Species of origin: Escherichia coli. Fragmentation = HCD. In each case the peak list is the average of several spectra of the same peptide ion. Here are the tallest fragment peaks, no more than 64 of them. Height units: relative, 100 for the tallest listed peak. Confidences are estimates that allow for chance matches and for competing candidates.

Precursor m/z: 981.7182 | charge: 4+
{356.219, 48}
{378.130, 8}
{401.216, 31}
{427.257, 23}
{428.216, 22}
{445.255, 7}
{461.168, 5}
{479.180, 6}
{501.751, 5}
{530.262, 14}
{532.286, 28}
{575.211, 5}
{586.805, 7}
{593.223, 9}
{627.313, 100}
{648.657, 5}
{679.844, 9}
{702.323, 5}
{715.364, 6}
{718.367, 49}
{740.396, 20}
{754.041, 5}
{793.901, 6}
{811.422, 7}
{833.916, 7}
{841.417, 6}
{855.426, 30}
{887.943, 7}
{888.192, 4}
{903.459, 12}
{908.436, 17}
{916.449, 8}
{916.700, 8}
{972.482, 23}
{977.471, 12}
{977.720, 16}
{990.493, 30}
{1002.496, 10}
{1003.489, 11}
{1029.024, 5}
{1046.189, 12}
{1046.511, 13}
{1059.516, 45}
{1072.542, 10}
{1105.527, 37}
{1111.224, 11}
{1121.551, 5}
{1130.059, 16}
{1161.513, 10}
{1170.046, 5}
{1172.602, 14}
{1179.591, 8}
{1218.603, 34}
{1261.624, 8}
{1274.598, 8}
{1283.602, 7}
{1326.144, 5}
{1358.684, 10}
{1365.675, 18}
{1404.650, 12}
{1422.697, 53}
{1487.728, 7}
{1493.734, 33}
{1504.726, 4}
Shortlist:
1) FDDTNPVKEDIEYVDSIKNDVEWLGFHWSGNVR | very strong
Calculated mass: 3922.8438 Da | Share of listed intensity explained: 46% | Bonds covered: 22 of 32 | Order not shown by the fragments: F1-D3, P6-D10, N19-D20, G30-R33
Fragment matches:
b3 378.130
y7^2+ 428.216
y4 445.255
b4-H2O 461.168
b4 479.180
y8^2+ 501.751
y9^2+ 530.262
y5 532.286
b5-H2O 575.211
y10^2+ 586.805
b5 593.223
y16^3+ 648.657
y11^2+ 679.844
b12^2+ 702.323
y18^3+ 715.364
y6 718.367
y13^2+ 793.901
y7 855.426
y15^2+ 908.436
y16^2+ 972.482
prec-NH3^4+ 977.471
prec-NH3^4+ isotope 977.720
y8 1002.496
y8 isotope 1003.489
y17^2+ 1029.024
y9 1059.516
y18^2+ 1072.542
y28^3+ 1111.224
y19-NH3^2+ 1121.551
y19^2+ 1130.059
b10 1161.513
y10 1172.602
y20^2+ 1179.591
b11 1274.598
b22^2+ 1283.602
y11 1358.684
y12 1487.728